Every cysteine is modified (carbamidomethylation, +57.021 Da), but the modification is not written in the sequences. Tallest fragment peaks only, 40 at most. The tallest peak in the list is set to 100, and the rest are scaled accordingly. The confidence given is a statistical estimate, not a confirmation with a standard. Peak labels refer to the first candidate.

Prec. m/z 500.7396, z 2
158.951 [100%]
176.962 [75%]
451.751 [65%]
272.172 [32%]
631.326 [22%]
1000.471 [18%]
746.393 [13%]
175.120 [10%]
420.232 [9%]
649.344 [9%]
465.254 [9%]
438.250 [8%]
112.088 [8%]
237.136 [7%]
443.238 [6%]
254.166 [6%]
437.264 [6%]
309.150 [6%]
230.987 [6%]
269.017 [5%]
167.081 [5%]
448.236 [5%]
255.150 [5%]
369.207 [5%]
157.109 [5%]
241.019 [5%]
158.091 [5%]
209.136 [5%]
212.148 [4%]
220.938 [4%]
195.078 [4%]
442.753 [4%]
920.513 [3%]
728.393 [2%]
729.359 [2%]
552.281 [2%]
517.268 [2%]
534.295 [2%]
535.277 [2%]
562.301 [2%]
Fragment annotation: immonium R-17 = 112.088; y1-18 = 157.109; y1-17 = 158.091; y1 = 175.120; b2-17 = 237.136; b2 = 254.166; y2 = 272.172; a4 = 437.264; y4-98 = 438.250; b4-17 = 448.236; parent-98^2+ = 451.751; b4 = 465.254; y5-98 = 552.281; b5 = 562.301; b6-98 = 631.326; y6-98 = 649.344; b7-98 = 728.393; y7-98 = 746.393; parent = 1000.471
Leading candidate: RPPNPS[Phospho]PR, probability 99%
Modifications: phosphorylation on S6
Molecular formula: C39H66N15O14P
Calculated mass: 999.4651 Da
Precursor mass error: -0.5 ppm
Bond coverage: 5 of 7
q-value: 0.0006
Residues the ladder does not order: R1-P2, P3-N4

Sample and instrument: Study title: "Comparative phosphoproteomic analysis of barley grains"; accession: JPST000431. Recorded for this sample: organism: Hordeum vulgare; material: seed embryo; extract: phosphopeptide enrichment (HAMMOC). enzyme=trypsin. MS/MS acquired on TripleTOF 5600.